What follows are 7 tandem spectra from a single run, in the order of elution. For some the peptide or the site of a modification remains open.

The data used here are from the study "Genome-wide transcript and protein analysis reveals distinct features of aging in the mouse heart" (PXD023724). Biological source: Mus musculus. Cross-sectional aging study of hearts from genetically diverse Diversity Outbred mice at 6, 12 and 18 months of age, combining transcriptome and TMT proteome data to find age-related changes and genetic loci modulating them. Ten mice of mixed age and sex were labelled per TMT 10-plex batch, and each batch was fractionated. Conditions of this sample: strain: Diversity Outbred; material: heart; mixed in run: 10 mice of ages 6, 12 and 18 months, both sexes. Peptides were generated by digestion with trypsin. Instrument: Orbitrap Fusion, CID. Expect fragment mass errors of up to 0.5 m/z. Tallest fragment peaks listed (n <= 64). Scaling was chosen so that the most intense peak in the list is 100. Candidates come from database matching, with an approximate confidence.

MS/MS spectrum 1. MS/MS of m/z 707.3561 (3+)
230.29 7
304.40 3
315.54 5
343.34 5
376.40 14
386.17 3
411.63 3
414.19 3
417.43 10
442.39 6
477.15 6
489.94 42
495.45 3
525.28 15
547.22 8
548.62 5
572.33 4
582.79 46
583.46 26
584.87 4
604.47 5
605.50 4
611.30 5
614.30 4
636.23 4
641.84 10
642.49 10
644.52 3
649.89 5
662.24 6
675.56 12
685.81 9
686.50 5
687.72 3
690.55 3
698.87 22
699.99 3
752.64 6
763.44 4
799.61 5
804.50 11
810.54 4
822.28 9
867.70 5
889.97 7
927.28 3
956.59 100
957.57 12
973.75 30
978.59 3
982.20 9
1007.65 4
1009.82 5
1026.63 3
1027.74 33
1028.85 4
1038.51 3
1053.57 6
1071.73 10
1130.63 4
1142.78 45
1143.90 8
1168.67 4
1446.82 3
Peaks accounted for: 304.40 = y2, 417.43 = y3, 810.54 = y6, 978.59 = y8, 489.94 = y8++, 343.34 = b1, 442.39 = b2, 799.61 = b5, 1027.74 = b7, 1142.78 = b8, 973.75 = b15++, 644.52 = b4-H2O, 315.54 = a1, 1028.85 = b7 isotope, 1143.90 = b8 isotope
Proposed peptide: (+229.16)-IVYGHLDDPANQEIER plus a sodium ion in place of a proton (+21.982 Da), site not determined
Posterior probability: 0.90
Next best: nothing close
Protein: Aconitate hydratase, mitochondrial (Aco2, Q99KI0)
Organism: Mus musculus

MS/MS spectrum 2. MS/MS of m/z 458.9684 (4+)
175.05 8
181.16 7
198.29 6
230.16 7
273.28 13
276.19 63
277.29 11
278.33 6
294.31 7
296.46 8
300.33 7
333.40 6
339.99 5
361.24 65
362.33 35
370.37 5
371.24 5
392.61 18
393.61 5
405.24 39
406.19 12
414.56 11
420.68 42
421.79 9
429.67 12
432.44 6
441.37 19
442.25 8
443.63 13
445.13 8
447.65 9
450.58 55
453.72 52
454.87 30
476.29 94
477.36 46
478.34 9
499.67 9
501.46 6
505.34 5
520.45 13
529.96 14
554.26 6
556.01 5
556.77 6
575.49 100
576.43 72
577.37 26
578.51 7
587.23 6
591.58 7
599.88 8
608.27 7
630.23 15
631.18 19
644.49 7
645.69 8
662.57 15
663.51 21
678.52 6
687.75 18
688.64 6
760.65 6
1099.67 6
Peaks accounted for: nothing assigned
Proposed peptide: none found

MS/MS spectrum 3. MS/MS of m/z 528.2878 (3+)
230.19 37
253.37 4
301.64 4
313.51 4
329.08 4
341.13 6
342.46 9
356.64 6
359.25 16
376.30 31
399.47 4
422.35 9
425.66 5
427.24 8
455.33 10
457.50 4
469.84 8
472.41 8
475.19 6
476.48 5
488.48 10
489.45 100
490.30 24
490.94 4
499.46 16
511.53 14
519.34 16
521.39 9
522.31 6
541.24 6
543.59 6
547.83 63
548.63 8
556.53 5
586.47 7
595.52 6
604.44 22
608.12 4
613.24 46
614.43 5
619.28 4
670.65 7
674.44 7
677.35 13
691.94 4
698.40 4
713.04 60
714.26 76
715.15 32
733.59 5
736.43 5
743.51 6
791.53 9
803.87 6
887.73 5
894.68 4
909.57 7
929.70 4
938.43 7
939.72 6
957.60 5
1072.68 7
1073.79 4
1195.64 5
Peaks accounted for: nothing assigned
Proposed peptide: unknown

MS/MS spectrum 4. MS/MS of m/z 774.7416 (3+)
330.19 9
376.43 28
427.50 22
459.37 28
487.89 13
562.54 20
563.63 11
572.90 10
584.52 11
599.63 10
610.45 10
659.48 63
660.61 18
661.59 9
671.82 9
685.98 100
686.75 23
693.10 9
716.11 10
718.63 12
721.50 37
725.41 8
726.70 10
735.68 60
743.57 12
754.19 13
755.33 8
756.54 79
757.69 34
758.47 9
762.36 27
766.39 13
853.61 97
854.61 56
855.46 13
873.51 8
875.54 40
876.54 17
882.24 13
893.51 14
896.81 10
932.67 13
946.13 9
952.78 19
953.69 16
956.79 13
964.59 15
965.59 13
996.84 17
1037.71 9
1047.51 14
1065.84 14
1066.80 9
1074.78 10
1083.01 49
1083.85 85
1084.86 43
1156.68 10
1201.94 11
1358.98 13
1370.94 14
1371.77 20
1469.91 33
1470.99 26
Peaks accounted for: 376.43 = y1, 562.54 = y2, 659.48 = y3, 756.54 = y4, 853.61 = y5, 427.50 = y5++, 952.78 = y6, 1358.98 = y10, 882.24 = y14++, 932.67 = y15++, 996.84 = y16++, 459.37 = b2, 762.36 = b5, 893.51 = b6, 964.59 = b7, 610.45 = b10++, 685.98 = b11++, 1469.91 = b12, 735.68 = b12++, 875.54 = b6-H2O, 660.61 = y3 isotope, 757.69 = y4 isotope, 854.61 = y5 isotope, 1470.99 = b12 isotope
Proposed peptide: (+229.16)-TQTTTMATGPEVPPPWK(+229.16) + a sodium ion in place of a proton (+21.982 Da) (site open)
Posterior probability: 0.90
Next best: nothing close
Protein: Titin (Ttn, A2ASS6)
Organism: Mus musculus

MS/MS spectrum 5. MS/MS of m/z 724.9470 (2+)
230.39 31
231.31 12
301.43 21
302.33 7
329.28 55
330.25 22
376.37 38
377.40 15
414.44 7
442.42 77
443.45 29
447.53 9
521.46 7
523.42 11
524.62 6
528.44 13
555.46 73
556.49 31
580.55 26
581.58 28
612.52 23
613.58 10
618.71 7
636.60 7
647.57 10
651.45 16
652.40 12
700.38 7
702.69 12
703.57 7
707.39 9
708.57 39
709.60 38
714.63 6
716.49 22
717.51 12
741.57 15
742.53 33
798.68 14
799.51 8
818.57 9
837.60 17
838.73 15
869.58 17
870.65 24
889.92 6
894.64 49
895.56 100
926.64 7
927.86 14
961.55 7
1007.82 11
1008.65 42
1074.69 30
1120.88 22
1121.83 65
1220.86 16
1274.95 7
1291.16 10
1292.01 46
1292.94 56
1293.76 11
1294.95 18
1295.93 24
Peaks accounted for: 376.37 = y1, 523.42 = y2, 580.55 = y3, 651.45 = y4, 708.57 = y5, 837.60 = y6, 894.64 = y7, 1120.88 = y9, 329.28 = b1, 442.42 = b2, 555.46 = b3, 612.52 = b4, 741.57 = b5, 798.68 = b6, 869.58 = b7, 926.64 = b8, 301.43 = a1, 414.44 = a2, 443.45 = b2 isotope, 556.49 = b3 isotope, 613.58 = b4 isotope, 799.51 = b6 isotope
Proposed peptide: (+229.16)-VLIGEGAGFK(+229.16)
Posterior probability: 0.99
Next best: nothing close
Bonds covered: 9 of 9
Protein: Medium-chain specific acyl-CoA dehydrogenase, mitochondrial (Acadm, P45952)
Organism: Mus musculus
Termini: one end was not made by the enzyme

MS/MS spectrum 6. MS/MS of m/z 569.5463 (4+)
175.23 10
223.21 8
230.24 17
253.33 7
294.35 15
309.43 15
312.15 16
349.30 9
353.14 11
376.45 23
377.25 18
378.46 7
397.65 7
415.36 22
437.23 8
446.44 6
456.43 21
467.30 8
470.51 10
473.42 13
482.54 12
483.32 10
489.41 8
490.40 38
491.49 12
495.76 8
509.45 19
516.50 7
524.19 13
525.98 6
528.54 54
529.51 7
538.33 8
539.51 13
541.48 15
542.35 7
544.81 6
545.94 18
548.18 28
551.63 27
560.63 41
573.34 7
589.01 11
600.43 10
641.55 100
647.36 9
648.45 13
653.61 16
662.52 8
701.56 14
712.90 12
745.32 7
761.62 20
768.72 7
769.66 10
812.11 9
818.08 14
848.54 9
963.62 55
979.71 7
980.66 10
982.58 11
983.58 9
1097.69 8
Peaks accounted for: 376.45 = y1, 490.40 = y2, 768.72 = y4, 589.01 = y8++, 712.90 = y10++, 769.66 = y11++, 818.08 = y12++, 415.36 = b2, 528.54 = b3, 641.55 = b4, 812.11 = b13++, 473.42 = y2-NH3, 541.48 = b8-H2O++, 653.61 = y3 or b10-H2O++, 662.52 = y9++ or b10++, 491.49 = y2 isotope, 529.51 = b3 isotope
Proposed peptide: (+229.16)-QGLLPLTFADPSDYNK(+229.16) with a calcium ion in place of two protons (+37.947 Da) (unlocalised)
Posterior probability: 0.90
Next best: nothing close
Protein: Aconitate hydratase, mitochondrial (Aco2, Q99KI0)
Organism: Mus musculus

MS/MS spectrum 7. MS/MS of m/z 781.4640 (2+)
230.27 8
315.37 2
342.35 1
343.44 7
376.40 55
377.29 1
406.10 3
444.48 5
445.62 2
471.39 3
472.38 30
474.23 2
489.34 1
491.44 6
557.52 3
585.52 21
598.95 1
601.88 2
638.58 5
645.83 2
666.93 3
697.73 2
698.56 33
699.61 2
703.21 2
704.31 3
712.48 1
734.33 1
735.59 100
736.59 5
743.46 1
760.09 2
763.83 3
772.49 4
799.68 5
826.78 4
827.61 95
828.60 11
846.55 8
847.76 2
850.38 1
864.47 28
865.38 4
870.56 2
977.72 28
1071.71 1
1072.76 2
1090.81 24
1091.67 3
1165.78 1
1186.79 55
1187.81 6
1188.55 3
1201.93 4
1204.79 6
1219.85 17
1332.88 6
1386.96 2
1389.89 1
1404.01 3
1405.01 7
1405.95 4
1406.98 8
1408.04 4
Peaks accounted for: 376.40 = y1, 491.44 = y2, 638.58 = y3, 735.59 = y4, 864.47 = y5, 977.72 = y6, 1090.81 = y7, 1219.85 = y8, 343.44 = b1, 472.38 = b2, 585.52 = b3, 698.56 = b4, 827.61 = b5, 1071.71 = b7, 1186.79 = b8, 846.55 = y5-H2O, 1072.76 = y7-H2O, 1201.93 = y8-H2O, 315.37 = a1, 444.48 = a2, 557.52 = a3, 799.68 = a5, 772.49 = precursor-H2O++, 377.29 = y1 isotope, 699.61 = b4 isotope, 736.59 = y4 isotope, 828.60 = b5 isotope, 865.38 = y5 isotope, 1091.67 = y7 isotope, 1187.81 = b8 isotope
Proposed peptide: (+229.16)-LQ(+0.98)LLEPFDK(+229.16)
Posterior probability: 0.99
Next best: nothing close
Bonds covered: 8 of 8
Protein: Aconitate hydratase, mitochondrial (Aco2, Q99KI0)
Organism: Mus musculus